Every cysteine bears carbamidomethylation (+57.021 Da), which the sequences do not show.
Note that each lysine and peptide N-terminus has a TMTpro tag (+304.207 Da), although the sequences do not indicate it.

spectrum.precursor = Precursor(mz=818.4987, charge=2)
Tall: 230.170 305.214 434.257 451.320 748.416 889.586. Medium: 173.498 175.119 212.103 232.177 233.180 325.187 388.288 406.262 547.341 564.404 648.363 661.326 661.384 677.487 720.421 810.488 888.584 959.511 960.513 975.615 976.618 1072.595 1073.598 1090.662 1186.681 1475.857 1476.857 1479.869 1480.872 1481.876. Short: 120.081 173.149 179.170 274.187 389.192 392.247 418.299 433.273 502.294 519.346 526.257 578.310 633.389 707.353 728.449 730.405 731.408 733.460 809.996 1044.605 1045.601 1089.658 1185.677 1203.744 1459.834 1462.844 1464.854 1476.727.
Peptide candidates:
- EINSPNLLK - high
Molecular formula: C61[13C]14H128N14[15N]4O21
Mass error: -1.5 ppm
Cleavages seen: 7 of 8
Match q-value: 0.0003
Matched peaks:
m/z 212.103: int PN
m/z 305.214: intact tag
m/z 325.187: int PNL
m/z 406.262: a1
m/z 434.257: b1
m/z 451.320: y1
m/z 519.346: a2
m/z 547.341: b2
m/z 564.404: y2
m/z 633.389: a3
m/z 661.384: b3
m/z 677.487: y3
m/z 720.421: a4
m/z 730.405: b4-H2O
m/z 748.416: b4
m/z 888.584: y5
m/z 959.511: b6
m/z 960.513: b6+i
m/z 975.615: y6
m/z 976.618: y6+i
m/z 1044.605: a7
m/z 1045.601: a7+i
m/z 1072.595: b7
m/z 1089.658: y7
m/z 1185.677: b8

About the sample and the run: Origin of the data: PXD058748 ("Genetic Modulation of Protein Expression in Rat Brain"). Organism: Rattus norvegicus. Whole brain lysed in urea, Lys-C and trypsin digestion, 11-plex or 16-plex TMT labelling, offline basic reversed-phase fractionation, acidic LC-MS/MS on Orbitrap Fusion. Conditions of this sample: material: whole brain. The digest was prepared with trypsin. Mass spectrometer: Orbitrap Fusion. Fragmentation method: HCD.